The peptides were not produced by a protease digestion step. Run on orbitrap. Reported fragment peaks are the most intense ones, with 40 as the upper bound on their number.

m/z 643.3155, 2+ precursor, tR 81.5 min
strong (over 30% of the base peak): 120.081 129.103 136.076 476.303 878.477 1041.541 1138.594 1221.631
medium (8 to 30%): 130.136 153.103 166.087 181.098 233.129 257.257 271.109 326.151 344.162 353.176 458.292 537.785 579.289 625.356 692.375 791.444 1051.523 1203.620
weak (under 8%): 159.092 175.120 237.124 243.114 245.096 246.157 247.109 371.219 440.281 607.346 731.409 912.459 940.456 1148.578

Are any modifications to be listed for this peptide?
Yes. On the peptide: oxidation on M1.

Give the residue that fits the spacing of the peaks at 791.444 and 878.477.
For a gap of 87.033, the match is serine (S), with residue mass 87.032.

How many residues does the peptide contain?
It has 11 residues.

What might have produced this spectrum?
- M[Oxidation]PYSVIRGEAF [99%]

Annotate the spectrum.
878.477 y(8) | 136.076 imm(Y) | 1041.541 y(9) | 120.081 imm(F) | 1138.594 y(10) | 791.444 y(7) | 692.375 y(6) | 166.087 y(1) | 181.098 b(2)-CH4SO | 579.289 y(5) | 344.162 b(3)-CH4SO | 245.096 b(2) | 237.124 y(2)

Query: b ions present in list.
b2.

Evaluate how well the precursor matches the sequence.
-0.6 ppm, based on a calculated m/z of 643.3159.

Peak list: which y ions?
y1, y2, y5, y6, y7, y8, y9 and y10.

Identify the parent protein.
Alpha-2-macroglobulin (A2M, P01023), residues 798 to 808; number of other genes with the same peptide: 1.